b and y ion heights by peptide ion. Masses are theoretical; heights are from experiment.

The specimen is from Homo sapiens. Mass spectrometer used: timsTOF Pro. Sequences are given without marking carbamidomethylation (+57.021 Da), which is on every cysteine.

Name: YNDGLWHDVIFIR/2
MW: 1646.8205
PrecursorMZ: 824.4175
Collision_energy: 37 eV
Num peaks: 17
393.140 31 b3
435.271 54 y3
450.162 32 b4
548.355 62 y4
563.246 100 b5
647.424 44 y5
749.325 50 b6
762.451 67 y6
886.384 46 b7
899.510 89 y7
1085.589 75 y8
1198.673 51 y9
1213.564 40 b10
1255.695 96 y10
1360.632 90 b11
1370.722 31 y11
1473.716 14 b12

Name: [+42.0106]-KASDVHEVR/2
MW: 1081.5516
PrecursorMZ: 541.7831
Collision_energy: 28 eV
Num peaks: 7
540.289 14 y4
543.277 100 b5
639.357 38 y5
680.336 94 b6
754.384 78 y6
841.416 61 y7
912.453 45 y8

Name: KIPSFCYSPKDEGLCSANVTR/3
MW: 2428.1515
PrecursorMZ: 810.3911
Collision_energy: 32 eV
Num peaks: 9
375.235 97 y3
647.347 38 y6
726.845 57 b12++
807.378 27 y7
811.898 100 b14++
848.902 59 y15++
977.483 28 y9
1094.494 80 y19++
1106.526 59 y10

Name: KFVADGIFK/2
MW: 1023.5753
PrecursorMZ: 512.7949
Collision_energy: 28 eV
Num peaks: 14
276.171 20 b2
294.181 16 y2
375.239 35 b3
407.265 24 y3
446.276 31 b4
464.287 47 y4
561.303 18 b5
579.314 22 y5
618.325 13 b6
650.351 54 y6
731.409 36 b7
749.419 100 y7
878.477 23 b8
896.488 46 y8

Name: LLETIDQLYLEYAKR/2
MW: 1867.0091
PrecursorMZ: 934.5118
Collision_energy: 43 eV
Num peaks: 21
227.175 45 b2
303.214 23 y2
356.218 67 b3
374.251 34 y3
457.266 99 b4
537.314 58 y4
570.350 54 b5
666.357 100 y5
685.377 60 b6
779.441 22 y6
813.435 44 b7
926.519 36 b8
942.504 20 y7
1055.588 80 y8
1089.583 23 b9
1183.647 29 y9
1298.674 44 y10
1331.709 20 b11
1411.758 55 y11
1512.806 44 y12
1641.848 19 y13

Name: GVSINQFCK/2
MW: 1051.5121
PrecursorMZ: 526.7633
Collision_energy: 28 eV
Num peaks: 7
307.143 45 y2
454.212 65 y3
582.270 89 y4
696.313 100 y5
746.383 62 b7
809.397 84 y6
896.429 96 y7

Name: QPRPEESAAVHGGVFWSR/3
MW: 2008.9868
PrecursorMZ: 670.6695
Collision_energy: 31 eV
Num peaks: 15
448.217 61 b8++
448.230 80 y3
473.238 98 y8++
522.772 67 y9++
533.270 74 b10++
595.299 70 y4
637.325 36 y12++
808.410 24 y7
874.929 53 b16++
895.427 100 b8
918.445 27 b17++
945.469 98 y8
966.464 61 b9
1044.537 70 y9
1065.532 56 b10

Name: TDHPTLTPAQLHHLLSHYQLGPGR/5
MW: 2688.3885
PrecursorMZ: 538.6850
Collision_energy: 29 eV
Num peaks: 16
276.624 9 b5++
354.141 9 b3
386.215 100 y4
464.243 89 y8++
499.299 87 y5
552.241 38 b5
564.301 49 y10++
627.357 63 y6
665.325 86 b6
757.902 52 y13++
814.444 24 y14++
927.480 21 y8
1014.512 22 y9
1127.596 64 y10
1229.635 17 b22++
1377.739 18 y12

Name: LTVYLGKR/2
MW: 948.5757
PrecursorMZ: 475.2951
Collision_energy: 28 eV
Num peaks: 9
215.139 77 b2
303.214 16 y2
360.235 79 y3
473.319 56 y4
477.271 29 b4
590.355 7 b5
636.383 100 y5
735.451 93 y6
836.499 62 y7